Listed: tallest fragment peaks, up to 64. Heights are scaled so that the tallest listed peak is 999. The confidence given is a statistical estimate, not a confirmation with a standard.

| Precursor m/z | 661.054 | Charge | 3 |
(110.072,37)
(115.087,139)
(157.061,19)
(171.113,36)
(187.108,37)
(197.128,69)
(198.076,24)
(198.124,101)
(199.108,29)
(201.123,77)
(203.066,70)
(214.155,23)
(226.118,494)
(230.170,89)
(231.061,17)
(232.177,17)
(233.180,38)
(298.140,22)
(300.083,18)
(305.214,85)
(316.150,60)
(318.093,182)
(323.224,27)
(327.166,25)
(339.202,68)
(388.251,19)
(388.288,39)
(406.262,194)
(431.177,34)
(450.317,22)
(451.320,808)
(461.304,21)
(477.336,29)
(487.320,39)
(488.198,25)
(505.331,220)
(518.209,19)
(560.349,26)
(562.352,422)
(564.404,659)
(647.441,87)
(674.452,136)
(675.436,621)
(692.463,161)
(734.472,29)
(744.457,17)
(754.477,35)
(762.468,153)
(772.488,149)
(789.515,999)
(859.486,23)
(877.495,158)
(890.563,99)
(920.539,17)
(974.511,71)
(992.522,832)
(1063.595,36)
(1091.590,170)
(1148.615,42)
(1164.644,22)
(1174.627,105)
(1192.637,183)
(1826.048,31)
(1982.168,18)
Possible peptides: {"(tmtpro)-TVGLSDDVTPQIK(tmtpro)": "high, 99%"}
Modified residues: a TMTpro tag on the N-terminus and a TMTpro tag on K13; Calculated mass: 1980.1389 Da; Matched intensity: 90%; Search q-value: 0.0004; Source protein: Sorbin and SH3 domain-containing protein 2 isoform X1 (SORBS2, A0A9F5MUI1); Residues: 941-953; Observed mass: 1980.140 Da; Order not shown by the fragments: none
Ions assigned: 789.515 y4; 992.522 b7; 451.320 y1; 564.404 y2; 675.436 b4; 226.118 PQ internal; 562.352 b3; 505.331 b2; 406.262 b1; 1192.637 b9; 318.093 SDD internal; 1091.590 b8; 692.463 y3; 877.495 b6; 762.468 b5; 772.488 y4-NH3; 674.452 y3-H2O; 1174.627 b9-H2O; 198.124 PQ-CO internal; 890.563 y5; 647.441 a4; 305.214 whole tag; 201.123 LS internal; 974.511 b7-H2O; 203.066 SD internal; 339.202 PQI internal; 316.150 LSD internal; 487.320 b2-H2O; 171.113 GL internal; 1063.595 a8; 431.177 LSDD internal; 477.336 a2; 199.108 TP internal; 734.472 a5; 327.166 TPQ internal; 859.486 b6-H2O; 298.140 LSD-H2O internal; 1164.644 a9; 300.083 SDD-H2O internal; 744.457 b5-H2O; 231.061 DD internal

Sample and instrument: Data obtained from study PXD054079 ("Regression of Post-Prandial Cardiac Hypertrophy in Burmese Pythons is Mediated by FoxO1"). Species: Python bivittatus. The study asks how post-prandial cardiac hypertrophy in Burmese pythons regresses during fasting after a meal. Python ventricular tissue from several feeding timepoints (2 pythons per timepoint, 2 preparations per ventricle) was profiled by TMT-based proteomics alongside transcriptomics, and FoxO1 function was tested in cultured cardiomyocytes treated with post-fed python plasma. Sample conditions: material: heart ventricle tissue; mixed: pooled feeding timepoints (TMT multiplex). Peptides were produced with trypsin as the protease. Spectrometer: Q Exactive HF-X. Peaks come from MaxQuant's processed lists, in which most multiply charged fragments are given as 1+.